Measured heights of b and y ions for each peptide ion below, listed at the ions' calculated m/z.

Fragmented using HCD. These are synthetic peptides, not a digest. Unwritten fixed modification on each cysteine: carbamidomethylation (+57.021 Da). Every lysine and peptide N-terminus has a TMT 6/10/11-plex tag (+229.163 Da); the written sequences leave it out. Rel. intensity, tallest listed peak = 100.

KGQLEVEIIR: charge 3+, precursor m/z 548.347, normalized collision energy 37
175.119 57 y1
288.203 4 y2
294.218 15 b1^2
322.728 3 b2^2
386.758 13 b3^2
401.287 21 y3
443.300 8 b4^2
507.821 47 b5^2
530.330 5 y4
557.355 22 b6^2
587.428 3 b1
621.877 100 b7^2
629.398 11 y5
678.419 24 b8^2
734.961 10 b9^2
758.441 8 y6
772.508 1 b3
871.525 6 y7
999.583 1 y8
1014.635 2 b5
1056.605 8 y9
1242.746 2 b7

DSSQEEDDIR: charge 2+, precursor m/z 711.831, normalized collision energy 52
175.119 90 y1
288.203 100 y2
345.197 26 b1
403.230 7 y3
432.229 12 b2
519.261 14 b3
647.320 10 b4
776.362 6 b5

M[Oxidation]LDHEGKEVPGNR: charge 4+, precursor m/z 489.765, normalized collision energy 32
175.119 7 y1
222.122 7 y4^2
346.183 3 y3
371.691 22 b4^2
377.206 5 b1
429.237 5 b7^3
436.213 12 b5^2
443.236 60 y4
451.247 36 y10^3
464.723 1 b6^2
472.252 25 b8^3
505.274 18 b9^3
514.806 6 y7^2
527.284 1 y12^3
542.305 16 y5
543.317 100 y8^2
594.647 3 b12^3
605.317 20 b3
607.838 78 y9^2
671.347 6 y6
676.368 10 y10^2
707.874 3 b8^2
733.881 2 y11^2
742.376 3 b4
757.408 2 b9^2